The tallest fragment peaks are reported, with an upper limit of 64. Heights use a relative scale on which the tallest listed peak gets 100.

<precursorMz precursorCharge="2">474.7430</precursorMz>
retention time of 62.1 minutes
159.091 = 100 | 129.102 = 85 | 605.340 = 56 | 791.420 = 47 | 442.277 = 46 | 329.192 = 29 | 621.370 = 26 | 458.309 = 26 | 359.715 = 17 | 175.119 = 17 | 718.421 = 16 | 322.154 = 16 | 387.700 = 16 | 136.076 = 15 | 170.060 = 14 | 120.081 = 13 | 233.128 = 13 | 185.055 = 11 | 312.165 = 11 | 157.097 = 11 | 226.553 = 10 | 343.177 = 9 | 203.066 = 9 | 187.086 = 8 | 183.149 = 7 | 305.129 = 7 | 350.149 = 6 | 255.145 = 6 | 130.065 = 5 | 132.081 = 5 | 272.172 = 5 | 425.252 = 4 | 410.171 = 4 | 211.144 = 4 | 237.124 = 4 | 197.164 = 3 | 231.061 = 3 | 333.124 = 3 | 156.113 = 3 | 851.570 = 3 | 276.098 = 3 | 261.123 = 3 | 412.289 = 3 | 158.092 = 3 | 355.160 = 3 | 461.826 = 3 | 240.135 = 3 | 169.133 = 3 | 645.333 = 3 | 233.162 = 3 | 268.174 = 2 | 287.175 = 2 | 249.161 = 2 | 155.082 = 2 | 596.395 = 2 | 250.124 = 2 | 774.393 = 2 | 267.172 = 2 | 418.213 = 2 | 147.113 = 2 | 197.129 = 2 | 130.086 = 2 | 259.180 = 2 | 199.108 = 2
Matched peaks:
y1: 175.119
y4: 458.309
y5: 621.370
y6: 718.421
y6++: 359.715
b2: 231.061
y1-NH3: 158.092
a2: 203.066
Imm-Y: 136.076
Likeliest peptide: DDPYGLLR
ID confidence: good
Modified residues: none
Chemical formula: C42H65N11O14
Error: +0.2 ppm
Matched intensity: 18%
Cleavages seen: 4 of 7
Protein's organism: Fervidobacterium pennivorans
Peptide ends: one end was not made by the enzyme
Stretches of unproven order: G5-L7

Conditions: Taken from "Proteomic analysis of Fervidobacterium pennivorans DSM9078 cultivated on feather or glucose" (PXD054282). Taxonomy: Fervidobacterium pennivorans DSM 9078. Sample conditions: strain: DSM 9078; genome: CP003260. Digestion: trypsin. Instrument used: Orbitrap Exploris 480.